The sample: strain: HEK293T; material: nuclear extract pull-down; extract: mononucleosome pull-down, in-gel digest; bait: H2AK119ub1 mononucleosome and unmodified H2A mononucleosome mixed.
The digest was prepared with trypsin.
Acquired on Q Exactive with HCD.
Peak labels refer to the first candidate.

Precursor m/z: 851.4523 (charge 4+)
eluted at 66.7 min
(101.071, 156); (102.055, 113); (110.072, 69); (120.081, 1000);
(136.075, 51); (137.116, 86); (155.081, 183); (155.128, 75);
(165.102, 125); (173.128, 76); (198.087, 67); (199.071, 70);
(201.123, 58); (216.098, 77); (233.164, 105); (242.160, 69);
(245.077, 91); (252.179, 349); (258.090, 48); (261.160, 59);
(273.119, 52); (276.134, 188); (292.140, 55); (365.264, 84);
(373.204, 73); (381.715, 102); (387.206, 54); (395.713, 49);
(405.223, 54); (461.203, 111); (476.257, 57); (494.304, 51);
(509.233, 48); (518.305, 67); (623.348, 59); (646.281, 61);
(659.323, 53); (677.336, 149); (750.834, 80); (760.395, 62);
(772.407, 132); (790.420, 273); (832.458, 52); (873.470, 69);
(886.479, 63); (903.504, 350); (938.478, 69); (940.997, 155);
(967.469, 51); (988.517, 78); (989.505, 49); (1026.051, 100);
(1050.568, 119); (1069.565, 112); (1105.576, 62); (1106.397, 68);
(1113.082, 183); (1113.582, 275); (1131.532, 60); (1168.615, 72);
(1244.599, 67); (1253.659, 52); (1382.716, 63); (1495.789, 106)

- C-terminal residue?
  Lysine (K).

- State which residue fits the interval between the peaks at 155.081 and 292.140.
  Delta = 137.059; match: histidine (H) (residue mass 137.059).

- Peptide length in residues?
  31 amino acid residues.

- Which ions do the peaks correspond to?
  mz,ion
155.13,y1
252.18,y2
365.26,y3
494.30,y4
623.35,y5
988.52,y8
1253.66,y10
1382.72,y11
1495.79,y12
941.00,y16++
1026.05,y18++
1069.57,y19++
1113.08,y20++
155.08,b2
292.14,b3
405.22,b4
476.26,b5
677.34,b7
790.42,b8
395.71,b8++
903.50,b9
1050.57,b10
137.12,y1-H2O
659.32,b7-H2O
772.41,b8-H2O
886.48,b9-NH3
173.13,int SI-CO
198.09,int QS-H2O
201.12,int SI
216.10,int QS
233.16,int LF-CO
261.16,int LF
273.12,int ANS
276.13,int FQ
509.23,int IHEE
101.07,imm. Q
102.06,imm. E
110.07,imm. H
120.08,imm. F
1113.58,y20++ isotope

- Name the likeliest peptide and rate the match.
  GPHLANSILFQSSGLTNGIIEEK[Label:13C(6)15N(2)]DIHEELPK[Label:13C(6)15N(2)]
Assignment confidence: 99%

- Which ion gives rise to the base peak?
  The annotation at m/z 120.081 is imm. F, which stands for the immonium ion of phenylalanine.

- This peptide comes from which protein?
  Guanine nucleotide-binding protein-like 3 (GNL3, Q9BVP2), residues 445 to 475.

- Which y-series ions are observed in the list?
  y1, y2, y3, y4, y5, y8, y10, y11, y12, y16, y18, y19 and y20.